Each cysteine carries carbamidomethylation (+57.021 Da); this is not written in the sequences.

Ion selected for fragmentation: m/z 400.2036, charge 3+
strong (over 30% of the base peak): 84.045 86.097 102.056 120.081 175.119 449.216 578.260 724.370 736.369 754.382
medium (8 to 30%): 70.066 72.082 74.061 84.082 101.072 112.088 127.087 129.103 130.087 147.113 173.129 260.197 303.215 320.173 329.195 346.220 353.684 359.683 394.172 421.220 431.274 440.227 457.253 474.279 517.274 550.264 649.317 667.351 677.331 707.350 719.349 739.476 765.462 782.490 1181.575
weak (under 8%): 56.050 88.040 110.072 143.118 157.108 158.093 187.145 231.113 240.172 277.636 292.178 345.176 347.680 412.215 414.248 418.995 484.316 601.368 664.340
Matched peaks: immonium F at 120.081, immonium E-H2O at 84.045, b4 at 578.260, b3 at 449.216, y1 at 175.119, immonium E at 102.056, y3-NH3 at 457.253, b2 at 320.173, a4 at 550.264, y3 at 474.279, immonium Q at 101.072, y2 at 346.220, a3 at 421.220, y2-NH3 at 329.195, immonium R-NH3 at 112.088, a2 at 292.178, y1-NH3 at 158.093, y1-H2O at 157.108
Assignment: RYEEFQK[Carbamyl]R [0.90]
Chemical formula: C52H79N17O16; Precursor error: -0.1 ppm; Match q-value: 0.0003; Measured neutral mass: 1197.589 Da; Residues the ladder does not order: R1-Y2

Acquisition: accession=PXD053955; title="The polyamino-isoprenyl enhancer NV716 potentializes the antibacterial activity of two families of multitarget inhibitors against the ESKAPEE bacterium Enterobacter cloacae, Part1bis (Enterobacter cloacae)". Taxonomy: Enterobacter cloacae. The sample: strain: ATCC 23355; material: cell lysate; extract: streptavidin enrichment of click-labelled proteins. The proteins had been digested by trypsin. The peptides were measured on Q Exactive Plus. Note that fragments of known charge are reported as if singly charged.